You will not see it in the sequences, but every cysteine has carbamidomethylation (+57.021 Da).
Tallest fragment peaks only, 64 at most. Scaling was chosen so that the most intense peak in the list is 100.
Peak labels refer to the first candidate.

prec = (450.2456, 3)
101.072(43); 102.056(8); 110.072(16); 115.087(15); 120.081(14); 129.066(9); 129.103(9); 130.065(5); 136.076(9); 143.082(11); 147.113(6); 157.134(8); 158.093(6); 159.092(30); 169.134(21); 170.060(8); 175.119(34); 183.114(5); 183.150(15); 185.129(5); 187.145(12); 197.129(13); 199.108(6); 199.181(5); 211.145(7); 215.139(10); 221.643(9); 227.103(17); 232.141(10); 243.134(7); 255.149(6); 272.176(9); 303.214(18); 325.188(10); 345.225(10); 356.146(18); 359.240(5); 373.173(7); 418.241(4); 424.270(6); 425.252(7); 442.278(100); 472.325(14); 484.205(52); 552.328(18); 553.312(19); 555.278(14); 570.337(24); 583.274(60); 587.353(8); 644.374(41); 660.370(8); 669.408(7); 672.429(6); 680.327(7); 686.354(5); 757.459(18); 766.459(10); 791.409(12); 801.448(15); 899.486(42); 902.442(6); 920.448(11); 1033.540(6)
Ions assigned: y4 442.278, b5 583.274, b4 484.205, Imm-Q 101.072, y1 175.119, y5 570.337, VP-CO internal 169.134, y5-NH3 553.312, b3 356.146, b2 227.103, PI-CO internal 183.150, a5 555.278, VP internal 197.129, y7 766.459, y2 232.141, y3 345.225, QVP internal 325.188, y4 2+ 221.643, Imm-E 102.056, PI internal 211.145, b6 680.327, y6 669.408, y4-NH3 425.252, y1-NH3 158.093, a2 199.108, y4-H2O 424.270
Possible identities:
#1 PEEQVPVQPIGR | 0.99
PTMs: none
Elemental formula: C59H97N17O19
Calculated mass: 1347.7147 Da
Error: +0.2 ppm
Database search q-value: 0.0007

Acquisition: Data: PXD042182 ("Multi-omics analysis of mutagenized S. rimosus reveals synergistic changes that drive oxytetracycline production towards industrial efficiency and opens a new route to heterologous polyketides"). The sample analysed here came from Streptomyces rimosus subsp. rimosus. The sample: material: cells. The digesting enzyme was trypsin. Data acquired on Q Exactive HF. Peaks come from MaxQuant's processed lists, in which most multiply charged fragments are given as 1+.